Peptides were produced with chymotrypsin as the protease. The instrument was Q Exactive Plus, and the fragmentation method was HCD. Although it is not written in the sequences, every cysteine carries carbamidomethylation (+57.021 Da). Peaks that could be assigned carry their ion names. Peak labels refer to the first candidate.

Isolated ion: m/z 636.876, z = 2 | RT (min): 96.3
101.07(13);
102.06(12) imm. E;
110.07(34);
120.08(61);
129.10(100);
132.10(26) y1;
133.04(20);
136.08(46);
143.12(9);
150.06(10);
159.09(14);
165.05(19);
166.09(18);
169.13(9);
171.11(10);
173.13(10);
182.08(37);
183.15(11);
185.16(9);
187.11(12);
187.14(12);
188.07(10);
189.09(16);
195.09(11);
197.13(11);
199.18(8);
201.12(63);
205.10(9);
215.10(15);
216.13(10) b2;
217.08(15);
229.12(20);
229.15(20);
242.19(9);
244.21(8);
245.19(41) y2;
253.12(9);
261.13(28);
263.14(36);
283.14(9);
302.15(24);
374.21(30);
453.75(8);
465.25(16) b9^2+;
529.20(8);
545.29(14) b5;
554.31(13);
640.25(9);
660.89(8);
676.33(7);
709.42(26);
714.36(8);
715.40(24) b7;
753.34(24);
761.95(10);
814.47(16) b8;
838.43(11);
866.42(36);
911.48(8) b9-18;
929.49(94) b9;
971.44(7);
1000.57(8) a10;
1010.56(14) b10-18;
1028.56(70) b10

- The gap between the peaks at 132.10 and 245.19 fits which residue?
  Spacing 113.09 -> leucine or isoleucine (L/I), residue mass 113.08.

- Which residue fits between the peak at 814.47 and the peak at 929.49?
  It works out to 115.02, which fits aspartate (D) (residue mass 115.03).

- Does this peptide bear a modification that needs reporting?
  No modification to report.

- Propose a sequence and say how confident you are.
  - SKVTEGLVDVIL	almost certain, 99%

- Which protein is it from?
  Heterogeneous nuclear ribonucleoprotein R (HNRNPR, O43390), residues 267 to 278.